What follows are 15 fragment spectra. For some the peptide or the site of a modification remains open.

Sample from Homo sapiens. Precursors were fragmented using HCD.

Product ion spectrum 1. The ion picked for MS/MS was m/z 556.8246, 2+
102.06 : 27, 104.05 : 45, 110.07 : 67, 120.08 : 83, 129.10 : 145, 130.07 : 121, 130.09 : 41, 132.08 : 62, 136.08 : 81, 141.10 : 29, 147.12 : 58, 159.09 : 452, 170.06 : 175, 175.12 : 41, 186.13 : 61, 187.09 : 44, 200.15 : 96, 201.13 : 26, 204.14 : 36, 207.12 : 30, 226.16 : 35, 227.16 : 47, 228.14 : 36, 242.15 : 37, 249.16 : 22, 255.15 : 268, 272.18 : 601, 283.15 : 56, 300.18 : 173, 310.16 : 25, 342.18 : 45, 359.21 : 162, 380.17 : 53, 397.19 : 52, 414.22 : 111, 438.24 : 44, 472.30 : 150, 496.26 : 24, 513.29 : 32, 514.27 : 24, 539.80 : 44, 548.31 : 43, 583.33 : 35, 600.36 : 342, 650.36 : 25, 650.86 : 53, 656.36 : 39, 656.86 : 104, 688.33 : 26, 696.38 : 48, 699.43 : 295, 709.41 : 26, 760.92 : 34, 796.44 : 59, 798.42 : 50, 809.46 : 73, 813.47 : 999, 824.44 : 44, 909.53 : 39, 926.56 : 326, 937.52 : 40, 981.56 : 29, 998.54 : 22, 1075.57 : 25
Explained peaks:
| m/z | ion |
|---|---|
| 147.12 | y1 |
| 300.18 | b2 |
| 414.22 | b3 |
| 513.29 | b4 |
| 129.10 | y1-18 |
| 130.09 | y1-17 |
| 226.16 | y2-18 |
| 397.19 | b3-17 |
| 496.26 | b4-17 |
| 272.18 | a2 |
| 228.14 | int. LN |
| 159.09 | imm. W |
First choice: WLNVKLN(deam)PK
Certainty: 80%
Close rivals: WLNVKLNPK at M+1 (15%)
Neutral mass: 1111.635 Da

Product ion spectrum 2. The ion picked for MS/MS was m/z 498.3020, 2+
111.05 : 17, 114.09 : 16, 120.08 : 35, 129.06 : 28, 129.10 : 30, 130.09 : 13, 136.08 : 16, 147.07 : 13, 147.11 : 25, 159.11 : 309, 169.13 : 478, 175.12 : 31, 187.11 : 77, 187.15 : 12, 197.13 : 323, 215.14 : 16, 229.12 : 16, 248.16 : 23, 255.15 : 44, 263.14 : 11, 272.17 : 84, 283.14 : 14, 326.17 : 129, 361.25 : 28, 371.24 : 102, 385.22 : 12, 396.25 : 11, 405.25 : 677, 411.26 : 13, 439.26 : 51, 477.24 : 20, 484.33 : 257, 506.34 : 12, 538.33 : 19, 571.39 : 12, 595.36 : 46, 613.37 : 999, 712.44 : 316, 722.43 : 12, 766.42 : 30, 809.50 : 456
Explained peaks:
| m/z | ion |
|---|---|
| 175.12 | y1 |
| 272.17 | y2 |
| 371.24 | y3 |
| 484.33 | y4 |
| 613.37 | y5 |
| 712.44 | y6 |
| 809.50 | y7 |
| 405.25 | y7^2 |
| 187.11 | b2 |
| 255.15 | y2-17 |
| 595.36 | y5-18 |
| 396.25 | y7-18^2 |
| 159.11 | a2 |
| 169.13 | int. VP-28 |
| 197.13 | int. VP |
| 229.12 | int. VE |
| 326.17 | int. PVE |
| 439.26 | int. PVEI |
| 538.33 | int. PVEIV |
First choice: SVPVEIVPR
Certainty: 99%
Protein: Protocadherin alpha-C1 (PCDHAC1, Q9H158); Neutral mass: 994.589 Da

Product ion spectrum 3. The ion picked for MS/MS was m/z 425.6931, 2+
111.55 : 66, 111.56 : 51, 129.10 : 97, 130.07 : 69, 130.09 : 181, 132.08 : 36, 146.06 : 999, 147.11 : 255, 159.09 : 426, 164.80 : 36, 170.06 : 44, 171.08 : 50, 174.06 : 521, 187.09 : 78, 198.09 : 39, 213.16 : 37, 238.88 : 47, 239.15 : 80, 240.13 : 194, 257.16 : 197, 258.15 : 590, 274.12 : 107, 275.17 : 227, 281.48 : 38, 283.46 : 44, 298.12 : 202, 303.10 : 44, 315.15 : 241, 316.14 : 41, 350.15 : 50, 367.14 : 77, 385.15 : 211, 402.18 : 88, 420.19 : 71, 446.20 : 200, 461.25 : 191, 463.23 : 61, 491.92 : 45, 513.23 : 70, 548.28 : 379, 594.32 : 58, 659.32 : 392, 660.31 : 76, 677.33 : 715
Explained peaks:
| m/z | ion |
|---|---|
| 147.11 | y1 |
| 275.17 | y2 |
| 461.25 | y3 |
| 548.28 | y4 |
| 677.33 | y5 |
| 174.06 | b1 |
| 303.10 | b2 |
| 129.10 | y1-18 |
| 130.09 | y1-17 |
| 257.16 | y2-18 |
| 258.15 | y2-17 |
| 659.32 | y5-18 |
| 146.06 | a1 |
| 274.12 | int. SW |
| 315.15 | int. WQ |
| 402.18 | int. SWQ |
| 159.09 | imm. W |
First choice: (ac)-MESWQK
Certainty: 99%
Protein: Centrosomal protein of 85 kDa (CEP85, Q6P2H3); Neutral mass: 849.372 Da

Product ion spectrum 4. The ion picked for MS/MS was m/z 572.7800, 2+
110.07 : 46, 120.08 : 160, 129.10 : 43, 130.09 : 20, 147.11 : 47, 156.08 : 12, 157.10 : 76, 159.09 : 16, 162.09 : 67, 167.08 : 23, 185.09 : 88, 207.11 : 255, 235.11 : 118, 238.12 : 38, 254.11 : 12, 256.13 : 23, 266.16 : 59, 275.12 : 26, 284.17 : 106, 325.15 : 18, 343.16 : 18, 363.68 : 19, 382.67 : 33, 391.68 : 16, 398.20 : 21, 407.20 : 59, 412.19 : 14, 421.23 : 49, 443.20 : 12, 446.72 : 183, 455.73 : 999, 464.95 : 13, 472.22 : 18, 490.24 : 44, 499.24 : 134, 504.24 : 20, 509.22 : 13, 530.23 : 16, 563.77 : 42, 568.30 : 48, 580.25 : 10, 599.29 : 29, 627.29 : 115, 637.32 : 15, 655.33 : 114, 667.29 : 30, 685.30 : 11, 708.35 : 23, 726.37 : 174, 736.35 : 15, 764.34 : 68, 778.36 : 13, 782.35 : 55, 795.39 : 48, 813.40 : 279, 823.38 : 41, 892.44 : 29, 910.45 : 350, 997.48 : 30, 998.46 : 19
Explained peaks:
| m/z | ion |
|---|---|
| 147.11 | y1 |
| 284.17 | y2 |
| 421.23 | y3 |
| 568.30 | y4 |
| 655.33 | y5 |
| 726.37 | y6 |
| 363.68 | y6^2 |
| 813.40 | y7 |
| 407.20 | y7^2 |
| 910.45 | y8 |
| 455.73 | y8^2 |
| 997.48 | y9 |
| 499.24 | y9^2 |
| 235.11 | b2 |
| 129.10 | y1-18 |
| 130.09 | y1-17 |
| 266.16 | y2-18 |
| 637.32 | y5-18 |
| 708.35 | y6-18 |
| 795.39 | y7-18 |
| 398.20 | y7-18^2 |
| 892.44 | y8-18 |
| 446.72 | y8-18^2 |
| 472.22 | b5-18 |
| 207.11 | a2 |
| 563.77 | p-18^2 |
| 157.10 | int. SP-28 |
| 167.08 | int. SP-18 |
| 185.09 | int. SP |
| 238.12 | int. PSA-18 |
| 256.13 | int. PSA |
| 275.12 | int. HH |
| 343.16 | int. SPSA |
| 443.20 | int. ASFH |
| 509.22 | int. SFHH |
| 627.29 | int. PSASFH |
| 110.07 | imm. H |
| 120.08 | imm. F |
First choice: FSPSASFHHK
Certainty: 99%
Protein: Protein chibby homolog 2 (CBY2, Q8NA61); Neutral mass: 1143.545 Da

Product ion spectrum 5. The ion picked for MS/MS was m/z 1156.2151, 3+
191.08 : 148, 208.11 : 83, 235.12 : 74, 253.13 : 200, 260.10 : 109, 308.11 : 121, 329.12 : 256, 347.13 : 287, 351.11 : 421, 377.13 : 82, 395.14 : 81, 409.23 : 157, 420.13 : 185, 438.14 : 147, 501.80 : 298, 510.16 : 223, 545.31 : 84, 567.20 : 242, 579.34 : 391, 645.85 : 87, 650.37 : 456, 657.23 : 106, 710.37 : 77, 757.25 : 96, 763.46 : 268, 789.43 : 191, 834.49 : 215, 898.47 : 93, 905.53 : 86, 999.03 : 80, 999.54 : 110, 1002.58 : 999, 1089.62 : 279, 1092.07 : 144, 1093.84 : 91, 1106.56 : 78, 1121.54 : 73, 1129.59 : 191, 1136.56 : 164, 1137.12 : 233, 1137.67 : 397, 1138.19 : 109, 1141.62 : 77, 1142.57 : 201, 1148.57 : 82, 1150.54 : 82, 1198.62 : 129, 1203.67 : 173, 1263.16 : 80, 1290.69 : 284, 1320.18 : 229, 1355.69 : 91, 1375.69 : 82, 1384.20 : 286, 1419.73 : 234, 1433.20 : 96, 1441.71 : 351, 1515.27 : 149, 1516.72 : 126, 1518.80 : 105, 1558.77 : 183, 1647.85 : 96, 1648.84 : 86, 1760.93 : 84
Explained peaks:
| m/z | ion |
|---|---|
| 253.13 | y2 |
| 409.23 | y3 |
| 579.34 | y5 |
| 650.37 | y6 |
| 763.46 | y7 |
| 834.49 | y8 |
| 905.53 | y9 |
| 1002.58 | y10 |
| 501.80 | y10^2 |
| 1089.62 | y11 |
| 545.31 | y11^2 |
| 1290.69 | y13 |
| 645.85 | y13^2 |
| 1419.73 | y14 |
| 710.37 | y14^2 |
| 1518.80 | y15 |
| 1647.85 | y16 |
| 1760.93 | y17 |
| 999.03 | y19^2 |
| 1092.07 | y20^2 |
| 1198.62 | y22^2 |
| 1263.16 | y23^2 |
| 1320.18 | y24^2 |
| 1355.69 | y25^2 |
| 1384.20 | y26^2 |
| 1441.71 | y27^2 |
| 1558.77 | y29^2 |
| 191.08 | b1 |
| 351.11 | b2 |
| 438.14 | b3 |
| 757.25 | b6 |
| 235.12 | y2-18 |
| 1375.69 | y26-17^2 |
| 1433.20 | y27-17^2 |
| 420.13 | b3-18 |
| 567.20 | b4-18 |
| 1150.54 | p-17^3 |
| 377.13 | int. C(cam)SF-18 |
| 395.14 | int. C(cam)SF |
| 510.16 | int. C(cam)SFD |
| 999.54 | y19^2+i |
First choice: (carb)-FC(cam)SFDGANENVWHVLEVESNSPAALAGLRPH
Certainty: 99%
Protein: Golgi reassembly-stacking protein 2 (GORASP2, Q9H8Y8); Neutral mass: 3465.623 Da

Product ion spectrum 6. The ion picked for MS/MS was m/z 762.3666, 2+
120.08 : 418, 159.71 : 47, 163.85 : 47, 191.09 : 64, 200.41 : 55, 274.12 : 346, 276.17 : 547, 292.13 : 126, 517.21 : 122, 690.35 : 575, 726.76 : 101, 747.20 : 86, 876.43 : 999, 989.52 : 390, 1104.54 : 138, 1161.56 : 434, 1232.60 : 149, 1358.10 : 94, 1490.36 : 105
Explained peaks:
| m/z | ion |
|---|---|
| 276.17 | y2 |
| 690.35 | y6 |
| 876.43 | y7 |
| 989.52 | y8 |
| 1104.54 | y9 |
| 1161.56 | y10 |
| 1232.60 | y11 |
| 292.13 | b3 |
| 274.12 | b3-18 |
| 517.21 | b6-18 |
| 120.08 | imm. F |
First choice: GSFAGDIWGEIDTR
Certainty: 99%
Protein: Geranylgeranyl transferase type-2 subunit beta (RABGGTB, P53611); Neutral mass: 1522.719 Da

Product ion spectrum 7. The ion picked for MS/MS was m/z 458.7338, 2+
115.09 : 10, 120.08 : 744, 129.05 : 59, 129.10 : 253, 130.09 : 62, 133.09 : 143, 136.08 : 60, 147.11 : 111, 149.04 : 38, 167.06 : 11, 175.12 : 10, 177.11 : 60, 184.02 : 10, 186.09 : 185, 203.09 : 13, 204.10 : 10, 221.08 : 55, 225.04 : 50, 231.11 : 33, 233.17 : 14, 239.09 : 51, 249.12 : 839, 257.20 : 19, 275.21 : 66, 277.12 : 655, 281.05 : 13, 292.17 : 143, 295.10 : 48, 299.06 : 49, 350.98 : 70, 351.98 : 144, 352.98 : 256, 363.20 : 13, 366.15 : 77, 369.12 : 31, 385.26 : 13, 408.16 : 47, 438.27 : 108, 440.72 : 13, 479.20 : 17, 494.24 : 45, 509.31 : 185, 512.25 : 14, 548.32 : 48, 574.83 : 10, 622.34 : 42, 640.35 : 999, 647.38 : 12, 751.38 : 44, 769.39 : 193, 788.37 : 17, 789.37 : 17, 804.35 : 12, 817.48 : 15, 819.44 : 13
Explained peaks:
| m/z | ion |
|---|---|
| 147.11 | y1 |
| 275.21 | y2 |
| 438.27 | y3 |
| 509.31 | y4 |
| 640.35 | y5 |
| 769.39 | y6 |
| 277.12 | b2 |
| 408.16 | b3 |
| 479.20 | b4 |
| 129.10 | y1-18 |
| 130.09 | y1-17 |
| 257.20 | y2-18 |
| 751.38 | y6-18 |
| 249.12 | a2 |
| 203.09 | int. MA |
| 292.17 | int. YK |
| 363.20 | int. AYK |
| 366.15 | int. MAY |
| 494.24 | int. MAYK |
| 120.08 | imm. F |
| 136.08 | imm. Y |
First choice: FEMAYKK
Certainty: 99%
Protein: Stress-70 protein, mitochondrial (HSPA9, P38646); Neutral mass: 915.453 Da

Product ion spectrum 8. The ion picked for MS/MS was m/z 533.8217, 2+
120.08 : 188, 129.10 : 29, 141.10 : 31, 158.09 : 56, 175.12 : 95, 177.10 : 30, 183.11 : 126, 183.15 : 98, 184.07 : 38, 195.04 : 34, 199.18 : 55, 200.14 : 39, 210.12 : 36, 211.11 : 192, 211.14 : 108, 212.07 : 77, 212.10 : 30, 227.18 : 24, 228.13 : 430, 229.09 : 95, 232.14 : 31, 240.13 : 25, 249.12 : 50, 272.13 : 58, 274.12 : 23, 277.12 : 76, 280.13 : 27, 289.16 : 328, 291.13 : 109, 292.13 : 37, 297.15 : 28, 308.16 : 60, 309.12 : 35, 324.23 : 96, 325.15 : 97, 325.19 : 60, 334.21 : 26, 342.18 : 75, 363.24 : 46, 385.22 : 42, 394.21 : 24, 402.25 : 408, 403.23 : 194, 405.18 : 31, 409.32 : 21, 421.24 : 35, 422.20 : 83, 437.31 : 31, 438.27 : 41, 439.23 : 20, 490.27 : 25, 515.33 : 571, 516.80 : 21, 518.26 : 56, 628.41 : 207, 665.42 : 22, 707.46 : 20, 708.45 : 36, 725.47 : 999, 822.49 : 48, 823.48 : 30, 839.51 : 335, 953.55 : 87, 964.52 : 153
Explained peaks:
| m/z | ion |
|---|---|
| 175.12 | y1 |
| 232.14 | y2 |
| 289.16 | y3 |
| 402.25 | y4 |
| 515.33 | y5 |
| 628.41 | y6 |
| 725.47 | y7 |
| 363.24 | y7^2 |
| 839.51 | y8 |
| 953.55 | y9 |
| 228.13 | b2 |
| 342.18 | b3 |
| 439.23 | b4 |
| 158.09 | y1-17 |
| 272.13 | y3-17 |
| 385.22 | y4-17 |
| 210.12 | b2-18 |
| 211.11 | b2-17 |
| 325.15 | b3-17 |
| 422.20 | b4-17 |
| 200.14 | a2 |
| 183.15 | int. PL-28 |
| 199.18 | int. LL-28 |
| 211.14 | int. PL |
| 212.10 | int. NP |
| 227.18 | int. LL |
| 229.09 | int. NN |
| 324.23 | int. PLL |
| 325.19 | int. NPL |
| 437.31 | int. PLLI |
| 438.27 | int. NPLL |
First choice: INNPLLIGGR
Certainty: 99%
Protein: Polyglutamylase complex subunit TTLL1 (TTLL1, O95922); Neutral mass: 1065.629 Da

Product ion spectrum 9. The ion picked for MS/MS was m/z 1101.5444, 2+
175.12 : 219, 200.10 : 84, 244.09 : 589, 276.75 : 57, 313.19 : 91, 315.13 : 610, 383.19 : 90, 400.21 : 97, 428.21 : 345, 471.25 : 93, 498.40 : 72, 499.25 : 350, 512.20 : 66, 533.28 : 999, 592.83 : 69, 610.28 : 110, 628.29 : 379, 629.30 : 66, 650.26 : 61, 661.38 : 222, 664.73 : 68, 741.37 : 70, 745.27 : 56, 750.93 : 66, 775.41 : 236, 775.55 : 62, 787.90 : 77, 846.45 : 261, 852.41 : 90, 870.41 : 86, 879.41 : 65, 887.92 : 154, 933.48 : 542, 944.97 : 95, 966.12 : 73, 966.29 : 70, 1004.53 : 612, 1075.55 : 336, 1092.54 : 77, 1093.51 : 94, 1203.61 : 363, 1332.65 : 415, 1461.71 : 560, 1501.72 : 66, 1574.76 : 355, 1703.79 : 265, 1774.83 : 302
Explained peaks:
| m/z | ion |
|---|---|
| 175.12 | y1 |
| 533.28 | y4 |
| 661.38 | y5 |
| 775.41 | y6 |
| 846.45 | y7 |
| 933.48 | y8 |
| 1004.53 | y9 |
| 1075.55 | y10 |
| 1203.61 | y11 |
| 1332.65 | y12 |
| 1461.71 | y13 |
| 1574.76 | y14 |
| 787.90 | y14^2 |
| 1703.79 | y15 |
| 852.41 | y15^2 |
| 1774.83 | y16 |
| 887.92 | y16^2 |
| 244.09 | b3 |
| 315.13 | b4 |
| 428.21 | b5 |
| 499.25 | b6 |
| 628.29 | b7 |
| 741.37 | b8 |
| 870.41 | b9 |
| 879.41 | y16-17^2 |
| 610.28 | b7-18 |
| 400.21 | a5 |
| 471.25 | a6 |
| 1092.54 | p-18^2 |
| 200.10 | int. QA |
| 313.19 | int. GAAL |
First choice: DGAALAELEEQAASANKPNFR
Certainty: 99%
Protein: A-kinase anchor protein 4 (AKAP4, Q5JQC9); Neutral mass: 2201.074 Da

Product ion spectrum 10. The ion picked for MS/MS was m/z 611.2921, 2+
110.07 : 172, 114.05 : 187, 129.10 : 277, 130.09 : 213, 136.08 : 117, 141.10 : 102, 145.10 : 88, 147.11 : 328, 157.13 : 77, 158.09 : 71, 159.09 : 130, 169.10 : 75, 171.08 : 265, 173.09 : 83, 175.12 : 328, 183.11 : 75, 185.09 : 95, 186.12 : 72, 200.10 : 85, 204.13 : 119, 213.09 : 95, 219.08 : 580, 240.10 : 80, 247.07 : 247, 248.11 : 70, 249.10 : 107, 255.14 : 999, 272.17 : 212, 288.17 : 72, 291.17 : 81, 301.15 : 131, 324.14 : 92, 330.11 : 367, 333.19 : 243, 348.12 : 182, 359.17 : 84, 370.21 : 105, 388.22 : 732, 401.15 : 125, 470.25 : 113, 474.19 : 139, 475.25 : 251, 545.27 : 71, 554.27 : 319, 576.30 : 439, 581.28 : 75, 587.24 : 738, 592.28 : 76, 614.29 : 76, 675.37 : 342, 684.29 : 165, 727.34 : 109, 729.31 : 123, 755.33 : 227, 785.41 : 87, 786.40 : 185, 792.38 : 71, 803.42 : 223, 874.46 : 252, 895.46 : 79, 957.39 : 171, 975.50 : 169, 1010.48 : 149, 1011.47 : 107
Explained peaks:
| m/z | ion |
|---|---|
| 147.11 | y1 |
| 204.13 | y2 |
| 291.17 | y3 |
| 388.22 | y4 |
| 475.25 | y5 |
| 576.30 | y6 |
| 675.37 | y7 |
| 803.42 | y8 |
| 874.46 | y9 |
| 975.50 | y10 |
| 247.07 | b2 |
| 348.12 | b3 |
| 129.10 | y1-18 |
| 130.09 | y1-17 |
| 186.12 | y2-18 |
| 370.21 | y4-18 |
| 785.41 | y8-18 |
| 786.40 | y8-17 |
| 545.27 | y11-17^2 |
| 330.11 | b3-18 |
| 401.15 | b4-18 |
| 219.08 | a2 |
| 145.10 | int. TA-28 |
| 173.09 | int. TA |
| 185.09 | int. SP |
| 200.10 | int. AQ |
| 301.15 | int. TAQ |
First choice: DMTAQVTSPSGK
Certainty: 99%
Neutral mass: 1220.570 Da

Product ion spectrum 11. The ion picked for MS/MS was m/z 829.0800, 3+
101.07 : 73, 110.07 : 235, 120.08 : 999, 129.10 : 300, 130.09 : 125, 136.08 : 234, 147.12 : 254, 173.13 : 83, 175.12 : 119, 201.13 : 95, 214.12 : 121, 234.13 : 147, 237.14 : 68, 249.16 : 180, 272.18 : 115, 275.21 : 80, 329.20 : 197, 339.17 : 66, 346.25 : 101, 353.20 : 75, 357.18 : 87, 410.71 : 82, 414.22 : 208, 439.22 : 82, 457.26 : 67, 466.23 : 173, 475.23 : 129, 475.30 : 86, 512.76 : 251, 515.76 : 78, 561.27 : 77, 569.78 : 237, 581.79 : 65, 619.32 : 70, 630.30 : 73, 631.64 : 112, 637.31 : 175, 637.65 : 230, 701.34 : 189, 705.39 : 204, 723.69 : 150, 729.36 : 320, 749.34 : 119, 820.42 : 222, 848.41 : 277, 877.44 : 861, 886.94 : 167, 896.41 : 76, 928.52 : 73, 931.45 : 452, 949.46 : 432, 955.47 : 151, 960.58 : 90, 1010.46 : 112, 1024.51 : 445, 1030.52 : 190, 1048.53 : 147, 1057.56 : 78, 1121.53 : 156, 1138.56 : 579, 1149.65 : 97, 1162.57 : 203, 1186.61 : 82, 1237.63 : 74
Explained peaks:
| m/z | ion |
|---|---|
| 147.12 | y1 |
| 275.21 | y2 |
| 346.25 | y3 |
| 475.30 | y4 |
| 705.39 | y6 |
| 353.20 | y6^2 |
| 820.42 | y7 |
| 410.71 | y7^2 |
| 877.44 | y8 |
| 439.22 | y8^2 |
| 1024.51 | y9 |
| 512.76 | y9^2 |
| 1138.56 | y10 |
| 569.78 | y10^2 |
| 1237.63 | y11 |
| 619.32 | y11^2 |
| 886.94 | y16^2 |
| 955.47 | y17^2 |
| 729.36 | y19^3 |
| 129.10 | y1-18 |
| 130.09 | y1-17 |
| 1121.53 | y10-17 |
| 561.27 | y10-17^2 |
| 173.13 | int. TV-28 |
| 201.13 | int. TV |
| 214.12 | int. VN |
| 414.22 | int. LYH |
| 110.07 | imm. H |
| 120.08 | imm. F |
| 136.08 | imm. Y |
First choice: (carb)-KKLYHSEAFTVNFGDTEEAKK
Certainty: 99%
Protein: Alpha-1-antitrypsin (SERPINA1, P01009); Neutral mass: 2484.218 Da

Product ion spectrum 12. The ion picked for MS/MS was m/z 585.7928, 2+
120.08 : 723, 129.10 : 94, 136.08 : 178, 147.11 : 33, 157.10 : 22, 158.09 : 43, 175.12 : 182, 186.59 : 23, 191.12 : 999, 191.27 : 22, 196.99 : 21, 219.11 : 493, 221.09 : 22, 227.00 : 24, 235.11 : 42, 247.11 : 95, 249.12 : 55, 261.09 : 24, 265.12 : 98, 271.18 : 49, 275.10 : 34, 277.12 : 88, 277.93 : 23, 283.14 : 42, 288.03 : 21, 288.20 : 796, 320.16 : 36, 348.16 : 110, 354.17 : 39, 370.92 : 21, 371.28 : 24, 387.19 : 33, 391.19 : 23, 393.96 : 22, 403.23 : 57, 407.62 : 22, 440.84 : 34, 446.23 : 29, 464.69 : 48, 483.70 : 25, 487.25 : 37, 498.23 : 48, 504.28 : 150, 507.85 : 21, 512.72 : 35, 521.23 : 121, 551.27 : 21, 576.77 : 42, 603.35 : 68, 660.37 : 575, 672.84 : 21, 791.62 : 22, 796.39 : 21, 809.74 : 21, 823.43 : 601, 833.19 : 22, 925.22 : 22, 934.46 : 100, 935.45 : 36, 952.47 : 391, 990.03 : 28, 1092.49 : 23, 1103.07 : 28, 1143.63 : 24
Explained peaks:
| m/z | ion |
|---|---|
| 175.12 | y1 |
| 288.20 | y2 |
| 403.23 | y3 |
| 504.28 | y4 |
| 603.35 | y5 |
| 660.37 | y6 |
| 823.43 | y7 |
| 952.47 | y8 |
| 219.11 | b2 |
| 348.16 | b3 |
| 158.09 | y1-17 |
| 271.18 | y2-17 |
| 487.25 | y4-17 |
| 934.46 | y8-18 |
| 935.45 | y8-17 |
| 191.12 | a2 |
| 320.16 | a3 |
| 129.10 | int. GV-28 |
| 157.10 | int. GV |
| 221.09 | int. YG |
| 249.12 | int. FQ(deam)-28 |
| 277.12 | int. FQ(deam) |
| 120.08 | imm. F |
| 136.08 | imm. Y |
First choice: AFQ(deam)YGVTDLR
Certainty: 99%
Protein: Myosin-binding protein C, cardiac-type (MYBPC3, Q14896); Neutral mass: 1169.571 Da

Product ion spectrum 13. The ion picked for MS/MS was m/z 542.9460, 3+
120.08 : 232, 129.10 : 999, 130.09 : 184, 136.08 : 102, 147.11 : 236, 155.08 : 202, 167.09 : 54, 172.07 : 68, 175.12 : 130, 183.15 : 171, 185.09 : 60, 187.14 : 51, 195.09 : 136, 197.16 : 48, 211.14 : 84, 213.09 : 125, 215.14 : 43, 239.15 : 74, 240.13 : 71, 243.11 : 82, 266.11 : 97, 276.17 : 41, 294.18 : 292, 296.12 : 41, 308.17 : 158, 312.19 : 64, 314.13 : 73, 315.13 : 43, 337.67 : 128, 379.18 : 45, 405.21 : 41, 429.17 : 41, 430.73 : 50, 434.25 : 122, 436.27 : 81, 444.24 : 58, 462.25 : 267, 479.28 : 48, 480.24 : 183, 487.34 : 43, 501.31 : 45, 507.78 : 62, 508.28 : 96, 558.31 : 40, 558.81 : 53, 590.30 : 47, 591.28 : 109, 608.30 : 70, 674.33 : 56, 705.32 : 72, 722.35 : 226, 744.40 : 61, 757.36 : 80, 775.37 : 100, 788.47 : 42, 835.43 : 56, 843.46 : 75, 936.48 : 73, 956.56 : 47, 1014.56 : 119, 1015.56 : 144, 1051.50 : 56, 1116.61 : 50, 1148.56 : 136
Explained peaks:
| m/z | ion |
|---|---|
| 147.11 | y1 |
| 294.18 | y2 |
| 480.24 | y4 |
| 608.30 | y5 |
| 722.35 | y6 |
| 835.43 | y7 |
| 936.48 | y8 |
| 1051.50 | y9 |
| 1148.56 | y10 |
| 479.28 | b4 |
| 129.10 | y1-18 |
| 130.09 | y1-17 |
| 276.17 | y2-18 |
| 405.21 | y3-18 |
| 590.30 | y5-18 |
| 591.28 | y5-17 |
| 705.32 | y6-17 |
| 462.25 | b4-17 |
| 674.33 | b6-17 |
| 337.67 | b6-17^2 |
| 775.37 | b7-17 |
| 444.24 | b8-18^2 |
| 296.12 | int. PDT-18 |
| 308.17 | int. LGH |
| 314.13 | int. PDT |
| 315.13 | int. QGE |
| 429.17 | int. NQGE |
| 120.08 | imm. F |
First choice: (carb)-KLGHPDTLNQGEFK
Certainty: 99%
Protein: Protein S100-A9 (S100A9, P06702); Neutral mass: 1625.816 Da

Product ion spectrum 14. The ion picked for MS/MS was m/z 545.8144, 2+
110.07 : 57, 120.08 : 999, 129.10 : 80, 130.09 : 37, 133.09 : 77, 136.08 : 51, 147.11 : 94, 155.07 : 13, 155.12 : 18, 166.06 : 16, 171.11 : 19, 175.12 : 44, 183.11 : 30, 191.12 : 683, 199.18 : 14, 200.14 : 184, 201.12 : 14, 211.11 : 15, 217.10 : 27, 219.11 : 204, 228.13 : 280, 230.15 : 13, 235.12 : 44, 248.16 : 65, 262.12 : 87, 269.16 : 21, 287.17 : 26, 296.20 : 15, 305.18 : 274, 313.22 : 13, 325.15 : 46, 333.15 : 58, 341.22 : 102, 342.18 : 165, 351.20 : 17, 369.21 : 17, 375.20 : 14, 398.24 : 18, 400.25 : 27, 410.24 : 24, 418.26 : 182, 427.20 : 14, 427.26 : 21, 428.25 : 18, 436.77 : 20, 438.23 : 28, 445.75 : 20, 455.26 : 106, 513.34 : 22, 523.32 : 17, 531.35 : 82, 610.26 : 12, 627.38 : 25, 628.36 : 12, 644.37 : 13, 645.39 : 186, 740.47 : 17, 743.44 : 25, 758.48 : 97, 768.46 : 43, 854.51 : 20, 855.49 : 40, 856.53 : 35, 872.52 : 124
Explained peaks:
| m/z | ion |
|---|---|
| 147.11 | y1 |
| 248.16 | y2 |
| 305.18 | y3 |
| 418.26 | y4 |
| 531.35 | y5 |
| 645.39 | y6 |
| 758.48 | y7 |
| 872.52 | y8 |
| 219.11 | b2 |
| 333.15 | b3 |
| 129.10 | y1-18 |
| 130.09 | y1-17 |
| 230.15 | y2-18 |
| 287.17 | y3-18 |
| 400.25 | y4-18 |
| 513.34 | y5-18 |
| 627.38 | y6-18 |
| 628.36 | y6-17 |
| 740.47 | y7-18 |
| 854.51 | y8-18 |
| 855.49 | y8-17 |
| 428.25 | y8-17^2 |
| 191.12 | a2 |
| 171.11 | int. LG |
| 200.14 | int. NI-28 |
| 228.13 | int. NI |
| 262.12 | int. FN |
| 341.22 | int. INL |
| 342.18 | int. NIN |
| 375.20 | int. FNI |
| 398.24 | int. NLLG |
| 455.26 | int. NINL |
| 120.08 | imm. F |
First choice: AFNINLLGTK
Certainty: 99%
Protein: Formimidoyltransferase-cyclodeaminase (FTCD, O95954); Neutral mass: 1089.614 Da

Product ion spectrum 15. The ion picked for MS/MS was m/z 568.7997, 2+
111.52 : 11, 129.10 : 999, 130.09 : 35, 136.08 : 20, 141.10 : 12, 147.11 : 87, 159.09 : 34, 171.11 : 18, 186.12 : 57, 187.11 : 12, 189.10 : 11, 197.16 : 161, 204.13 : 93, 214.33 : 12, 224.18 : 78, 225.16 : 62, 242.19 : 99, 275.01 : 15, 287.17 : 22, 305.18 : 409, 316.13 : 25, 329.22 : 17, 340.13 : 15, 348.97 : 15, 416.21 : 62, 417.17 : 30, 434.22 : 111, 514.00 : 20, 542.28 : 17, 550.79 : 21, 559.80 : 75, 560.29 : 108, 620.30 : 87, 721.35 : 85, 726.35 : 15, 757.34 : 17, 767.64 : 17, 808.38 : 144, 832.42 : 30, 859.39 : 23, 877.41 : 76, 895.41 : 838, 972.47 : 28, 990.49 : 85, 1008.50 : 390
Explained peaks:
| m/z | ion |
|---|---|
| 147.11 | y1 |
| 204.13 | y2 |
| 305.18 | y3 |
| 434.22 | y4 |
| 620.30 | y5 |
| 721.35 | y6 |
| 808.38 | y7 |
| 895.41 | y8 |
| 1008.50 | y9 |
| 242.19 | b2 |
| 329.22 | b3 |
| 832.42 | b7 |
| 990.49 | b9 |
| 129.10 | y1-18 |
| 130.09 | y1-17 |
| 186.12 | y2-18 |
| 187.11 | y2-17 |
| 287.17 | y3-18 |
| 416.21 | y4-18 |
| 877.41 | y8-18 |
| 224.18 | b2-18 |
| 225.16 | b2-17 |
| 972.47 | b9-18 |
| 559.80 | p-18^2 |
| 560.29 | p-17^2 |
| 316.13 | int. WE |
| 417.17 | int. TWE |
| 159.09 | imm. W |
First choice: KLSSTWETGK
Certainty: 99%
Protein: TGF-beta receptor type-2 (TGFBR2, P37173); Neutral mass: 1135.585 Da